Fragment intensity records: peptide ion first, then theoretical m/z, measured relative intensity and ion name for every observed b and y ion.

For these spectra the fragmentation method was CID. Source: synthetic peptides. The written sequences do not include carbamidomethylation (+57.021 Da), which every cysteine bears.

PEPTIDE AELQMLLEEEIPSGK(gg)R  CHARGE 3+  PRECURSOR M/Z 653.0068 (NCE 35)
	201.087[12] [b2]
	314.171[10] [b3]
	329.685[52] [y5^2]
	386.227[8] [y6^2]
	417.257[3] [y2]
	442.230[10] [b4]
	450.749[5] [y7^2]
	474.278[7] [y3]
	515.270[7] [y8^2]
	561.310[18] [y4]
	573.270[37] [b5]
	579.791[17] [y9^2]
	636.333[24] [y10^2]
	658.363[79] [y5]
	686.354[20] [b6]
	692.875[41] [y11^2]
	758.395[68] [y12^2]
	771.447[11] [y6]
	799.438[16] [b7]
	822.425[46] [y13^2]
	878.967[100] [y14^2]
	891.951[3] [b15^2]
	900.490[3] [y7]
	928.481[11] [b8]
	943.488[8] [y15^2]
	1029.532[2] [y8]
	1057.523[5] [b9]
	1158.575[3] [y9]
	1186.566[29] [b10]
	1299.650[7] [b11]

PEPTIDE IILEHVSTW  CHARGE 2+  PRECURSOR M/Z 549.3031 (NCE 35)
	205.097[27] [y1]
	227.175[28] [b2]
	303.684[2] [b5^2]
	306.145[23] [y2]
	340.259[4] [b3]
	353.218[2] [b6^2]
	393.177[4] [y3]
	436.219[5] [y7^2]
	447.258[8] [b8^2]
	469.302[3] [b4]
	492.245[4] [y4]
	492.761[2] [y8^2]
	606.361[6] [b5]
	629.304[5] [y5]
	705.429[14] [b6]
	758.347[10] [y6]
	792.461[27] [b7]
	871.431[100] [y7]
	893.509[40] [b8]
	984.515[2] [y8]

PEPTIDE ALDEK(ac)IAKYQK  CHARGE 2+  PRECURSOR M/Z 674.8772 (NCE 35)
	275.171[10] [y2]
	300.155[14] [b3]
	356.697[1] [b6^2]
	375.729[2] [y6^2]
	429.198[7] [b4]
	438.235[68] [y3]
	456.263[4] [b8^2]
	460.782[8] [y7^2]
	525.303[59] [y8^2]
	537.795[7] [b9^2]
	566.330[51] [y4]
	582.817[100] [y9^2]
	599.304[42] [b5]
	601.824[6] [b10^2]
	637.367[80] [y5]
	639.359[21] [y10^2]
	712.388[27] [b6]
	750.451[64] [y6]
	783.425[34] [b7]
	911.520[25] [b8]
	920.556[41] [y7]
	1049.599[13] [y8]
	1074.583[45] [b9]
	1164.626[34] [y9]
	1202.642[59] [b10]

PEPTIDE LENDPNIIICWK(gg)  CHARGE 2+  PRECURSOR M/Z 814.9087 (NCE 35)
	243.134[4] [b2]
	261.156[17] [y1]
	357.177[4] [b3]
	447.235[34] [y2]
	472.204[25] [b4]
	569.257[2] [b5]
	579.310[4] [y8^2]
	607.266[91] [y3]
	636.824[2] [y9^2]
	683.299[10] [b6]
	693.845[21] [y10^2]
	720.350[100] [y4]
	758.367[10] [y11^2]
	796.384[90] [b7]
	833.434[87] [y5]
	909.468[55] [b8]
	946.518[9] [y6]
	1022.552[65] [b9]
	1060.561[3] [y7]
	1157.614[63] [y8]
	1182.582[19] [b10]
	1272.641[11] [y9]
	1368.662[22] [b11]
	1386.683[9] [y10]

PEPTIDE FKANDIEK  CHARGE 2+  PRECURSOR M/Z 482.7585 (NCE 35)
	147.113[3] [y1]
	231.129[9] [b4^2]
	276.171[20] [b2]
	347.208[3] [b3]
	389.239[13] [y3]
	409.706[22] [b7^2]
	461.251[5] [b4]
	504.266[3] [y4]
	576.278[11] [b5]
	618.309[10] [y5]
	689.346[100] [y6]
	817.441[4] [y7]
	818.404[9] [b7]

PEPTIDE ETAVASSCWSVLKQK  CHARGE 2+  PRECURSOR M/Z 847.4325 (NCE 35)
	275.171[7] [y2]
	302.135[6] [b3]
	401.203[6] [b4]
	403.266[12] [y3]
	444.769[2] [y7^2]
	472.240[30] [b5]
	516.350[23] [y4]
	524.784[2] [y8^2]
	559.272[6] [b6]
	568.300[4] [y9^2]
	611.816[15] [y10^2]
	615.419[12] [y5]
	646.304[6] [b7]
	647.335[35] [y11^2]
	696.869[38] [y12^2]
	702.451[32] [y6]
	710.350[3] [b13^2]
	732.387[38] [y13^2]
	774.380[9] [b14^2]
	782.911[44] [y14^2]
	806.335[12] [b8]
	888.530[23] [y7]
	992.414[2] [b9]
	1048.561[32] [y8]
	1079.446[5] [b10]
	1135.593[59] [y9]
	1178.515[5] [b11]
	1222.625[91] [y10]
	1291.599[10] [b12]
	1293.662[100] [y11]
	1392.730[9] [y12]
	1419.694[3] [b13]
	1463.767[4] [y13]
	1547.752[8] [b14]
	1564.815[2] [y14]

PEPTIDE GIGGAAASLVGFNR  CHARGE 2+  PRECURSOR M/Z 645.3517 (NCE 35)
	289.162[9] [y2]
	356.193[7] [b5]
	396.722[3] [y7^2]
	427.230[13] [b6]
	436.230[23] [y3]
	493.252[100] [y4]
	498.267[17] [b7]
	531.788[2] [y11^2]
	560.299[14] [y12^2]
	585.299[8] [b8]
	592.320[66] [y5]
	616.841[1] [y13^2]
	698.383[22] [b9]
	705.404[31] [y6]
	792.436[72] [y7]
	797.452[44] [b10]
	854.473[12] [b11]
	863.473[54] [y8]
	934.510[43] [y9]
	1001.541[8] [b12]
	1005.548[6] [y10]
	1062.569[3] [y11]
	1115.584[3] [b13]
	1119.591[8] [y12]

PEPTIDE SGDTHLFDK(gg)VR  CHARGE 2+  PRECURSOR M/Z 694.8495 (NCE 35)
	260.088[2] [b3]
	274.187[5] [y2]
	361.135[3] [b4]
	379.677[1] [b7^2]
	389.714[11] [y5^2]
	437.190[1] [b8^2]
	498.194[23] [b5]
	514.785[33] [y7^2]
	516.325[54] [y3]
	565.309[46] [y8^2]
	607.794[2] [b10^2]
	611.278[47] [b6]
	622.823[10] [y9^2]
	631.352[29] [y4]
	651.333[5] [y10^2]
	758.347[12] [b7]
	778.421[100] [y5]
	873.374[32] [b8]
	891.505[67] [y6]
	1028.564[12] [y7]
	1115.512[4] [b9]
	1129.611[1] [y8]
	1214.580[10] [b10]